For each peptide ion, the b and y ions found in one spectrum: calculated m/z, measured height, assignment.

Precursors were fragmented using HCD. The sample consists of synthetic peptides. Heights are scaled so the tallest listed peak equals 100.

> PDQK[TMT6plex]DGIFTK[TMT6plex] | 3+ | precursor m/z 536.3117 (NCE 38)
213.087 / 26 (b2)
341.146 / 9 (b3)
349.705 / 26 (b4²⁺)
376.276 / 61 (y1)
407.219 / 18 (b5²⁺)
435.730 / 10 (b6²⁺)
477.323 / 68 (y2)
624.392 / 100 (y3)
633.895 / 8 (y7²⁺)
697.924 / 8 (y8²⁺)
737.476 / 7 (y4)
755.438 / 10 (y9²⁺)
794.497 / 14 (y5)
813.430 / 3 (b5)
870.452 / 4 (b6)
909.524 / 5 (y6)

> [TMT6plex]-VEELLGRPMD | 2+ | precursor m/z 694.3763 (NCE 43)
265.085 / 19 (y2)
329.239 / 44 (b1)
362.138 / 46 (y3)
458.281 / 43 (b2)
513.811 / 18 (b7²⁺)
562.337 / 6 (b8²⁺)
575.261 / 10 (y5)
587.324 / 100 (b3)
688.345 / 5 (y6)
700.408 / 71 (b4)
801.429 / 16 (y7)
813.492 / 23 (b5)
870.513 / 13 (b6)
930.471 / 10 (y8)
1059.514 / 10 (y9)

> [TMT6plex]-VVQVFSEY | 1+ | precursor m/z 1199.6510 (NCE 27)
329.239 / 27 (b1)
428.307 / 39 (b2)
545.224 / 3 (y4)
556.366 / 76 (b3)
644.293 / 2 (y5)
655.434 / 100 (b4)
772.351 / 3 (y6)
802.502 / 82 (b5)
871.420 / 1 (y7)
889.534 / 42 (b6)
1018.577 / 68 (b7)